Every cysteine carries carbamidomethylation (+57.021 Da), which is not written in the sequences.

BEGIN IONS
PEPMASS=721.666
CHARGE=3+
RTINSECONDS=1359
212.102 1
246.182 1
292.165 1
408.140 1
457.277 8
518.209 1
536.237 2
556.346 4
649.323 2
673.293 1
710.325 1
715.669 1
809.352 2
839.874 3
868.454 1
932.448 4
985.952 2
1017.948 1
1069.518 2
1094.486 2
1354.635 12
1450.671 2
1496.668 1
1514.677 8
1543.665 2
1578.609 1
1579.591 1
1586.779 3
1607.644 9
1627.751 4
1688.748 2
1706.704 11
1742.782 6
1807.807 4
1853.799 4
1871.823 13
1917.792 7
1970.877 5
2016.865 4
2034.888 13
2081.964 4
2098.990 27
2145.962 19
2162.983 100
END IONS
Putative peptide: KYEDICPSTHNM[Oxidation]DVPNVK
Certainty: secure, 99%
Other possibilities: none
Mods: oxidation on M12
Molecular formula: C91H143N25O32S2
Calculated monoisotopic mass: 2161.9772 Da
Bond coverage: 13 of 17
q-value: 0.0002
Source protein: Eukaryotic translation initiation factor 5A (eEF5, Q9GU68)
Precursor neutral mass: 2161.976 Da
Stretches of unproven order: P7-T9, M12-D13, P15-N16
Peak assignments: 246.182 y2, 457.277 y4, 556.346 y5, 932.448 y8, 1069.518 y9, 1354.635 y12, 1514.677 y13, 1627.751 y14, 1742.782 y15, 1871.823 y16, 2034.888 y17, 1017.948 y17++, 292.165 b2, 536.237 b4, 649.323 b5, 809.352 b6, 1094.486 b9, 673.293 b11++, 1607.644 b13, 1706.704 b14, 1917.792 b16, 2016.865 b17, 868.454 y8-CH4SO, 1450.671 y13-CH4SO, 1496.668 y13-H2O, 1853.799 y16-H2O, 1970.877 y17-CH4SO, 985.952 y17-CH4SO++, 715.669 prec-H2O+++, 2162.983 prec, 212.102 int PN, 408.140 int YED

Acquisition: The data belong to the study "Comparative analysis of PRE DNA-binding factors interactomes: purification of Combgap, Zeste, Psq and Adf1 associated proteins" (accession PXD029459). The origin of the sample is Drosophila melanogaster. Recorded for this sample: strain: S2 cells; material: nuclear extract; extract: immunoprecipitation eluate. Cleavage enzyme: trypsin. The measurements were made on Orbitrap Fusion Lumos.